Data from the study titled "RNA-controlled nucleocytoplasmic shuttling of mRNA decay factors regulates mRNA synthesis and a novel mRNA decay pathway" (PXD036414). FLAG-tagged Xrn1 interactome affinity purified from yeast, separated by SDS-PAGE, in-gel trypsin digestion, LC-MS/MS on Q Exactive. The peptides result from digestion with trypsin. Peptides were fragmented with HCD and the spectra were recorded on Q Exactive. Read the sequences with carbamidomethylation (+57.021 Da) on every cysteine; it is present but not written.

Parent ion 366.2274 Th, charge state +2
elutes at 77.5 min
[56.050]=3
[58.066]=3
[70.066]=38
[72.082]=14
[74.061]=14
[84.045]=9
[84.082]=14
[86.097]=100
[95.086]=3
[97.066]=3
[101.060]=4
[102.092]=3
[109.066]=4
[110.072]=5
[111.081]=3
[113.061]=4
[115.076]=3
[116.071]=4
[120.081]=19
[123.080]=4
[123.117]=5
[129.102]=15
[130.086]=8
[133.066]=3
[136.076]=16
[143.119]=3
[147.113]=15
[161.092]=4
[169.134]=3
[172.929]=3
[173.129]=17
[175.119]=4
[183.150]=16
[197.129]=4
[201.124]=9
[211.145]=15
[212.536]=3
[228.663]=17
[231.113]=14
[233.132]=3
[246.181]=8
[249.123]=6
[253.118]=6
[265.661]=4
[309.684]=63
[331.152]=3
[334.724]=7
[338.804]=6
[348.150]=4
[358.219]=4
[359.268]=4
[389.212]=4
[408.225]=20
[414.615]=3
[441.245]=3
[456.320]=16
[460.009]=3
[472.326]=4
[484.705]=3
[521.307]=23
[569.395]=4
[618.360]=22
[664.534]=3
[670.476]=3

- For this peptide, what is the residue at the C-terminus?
  Residue: lysine (K).

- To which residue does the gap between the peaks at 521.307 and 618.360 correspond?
  Taking the difference yields 97.053, in agreement with proline (P), residue mass 97.053.

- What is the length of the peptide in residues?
  7 amino acid residues.

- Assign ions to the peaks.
  86.097 is imm L/I, 309.684 is y6++, 70.066 is imm P, 521.307 is y5, 618.360 is y6, 408.225 is y4, 120.081 is imm F, 183.150 is a2, 147.113 is y1, 129.102 is y1-H2O, 211.145 is b2, 84.082 is imm K-NH3, 130.086 is y1-NH3

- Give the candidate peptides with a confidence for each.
  LPIGGFK
Est. probability: 90%